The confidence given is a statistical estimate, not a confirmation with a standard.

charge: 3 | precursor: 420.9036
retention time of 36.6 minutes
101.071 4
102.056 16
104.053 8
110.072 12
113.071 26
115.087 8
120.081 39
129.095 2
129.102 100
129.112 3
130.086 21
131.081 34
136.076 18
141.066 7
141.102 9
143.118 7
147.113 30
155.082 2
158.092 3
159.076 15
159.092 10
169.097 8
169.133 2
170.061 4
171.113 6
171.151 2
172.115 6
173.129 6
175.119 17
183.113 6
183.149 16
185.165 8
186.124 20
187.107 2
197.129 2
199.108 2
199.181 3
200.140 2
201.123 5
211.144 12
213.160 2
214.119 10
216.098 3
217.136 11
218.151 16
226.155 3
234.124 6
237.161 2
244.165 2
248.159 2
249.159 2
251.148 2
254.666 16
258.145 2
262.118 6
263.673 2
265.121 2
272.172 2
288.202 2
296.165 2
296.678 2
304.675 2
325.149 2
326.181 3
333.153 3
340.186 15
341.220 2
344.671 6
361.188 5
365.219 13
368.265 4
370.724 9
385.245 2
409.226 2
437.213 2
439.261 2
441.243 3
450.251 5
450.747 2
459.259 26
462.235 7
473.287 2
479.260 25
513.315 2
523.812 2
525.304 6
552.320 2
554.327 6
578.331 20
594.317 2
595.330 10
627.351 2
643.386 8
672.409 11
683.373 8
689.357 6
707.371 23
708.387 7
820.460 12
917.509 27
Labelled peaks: 147.113 is y1, 218.151 is y2, 365.219 is y3, 183.113 is y3++, 479.260 is y4, 578.331 is y5, 707.371 is y6, 820.460 is y7, 917.509 is y8, 459.259 is y8++, 159.076 is b2, 216.098 is b3, 441.243 is b5, 554.327 is b6, 683.373 is b7, 129.102 is y1-H2O, 130.086 is y1-NH3, 200.140 is y2-H2O, 201.123 is y2-NH3, 462.235 is y4-NH3, 689.357 is y6-H2O, 450.251 is y8-H2O++, 450.747 is y8-NH3++, 141.066 is b2-H2O, 326.181 is b4-H2O, 131.081 is a2, 183.149 is internal PL-CO, 186.124 is internal GK, 211.144 is internal PL, 214.119 is internal VN, 226.155 is internal KP, 234.124 is internal NF-CO, 262.118 is internal NF, 333.153 is internal NFA, 340.186 is internal PLE, 361.188 is internal VNF, 102.056 is E immonium, 120.081 is F immonium
Rank 1: GTGKPLEVNFAK (99%)
Modified residues: none
Molecular formula: C57H93N15O17
Theoretical neutral mass: 1259.6874 Da
Mass error: +1.3 ppm
Matched intensity: 65%
Bonds covered: 10 of 11
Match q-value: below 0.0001
Protein match: Laminin subunit alpha-2 (LAMA2, P24043)
Residues: 3096-3107
Species: Homo sapiens
Measured neutral mass: 1259.689 Da

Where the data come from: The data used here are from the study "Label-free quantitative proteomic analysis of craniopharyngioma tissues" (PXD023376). The sample derives from Homo sapiens. Recorded for this sample: material: tumor tissue; clinical group: adamantinomatous craniopharyngioma. Enzyme: trypsin. Mass spectrometer Q Exactive Plus, fragmentation HCD.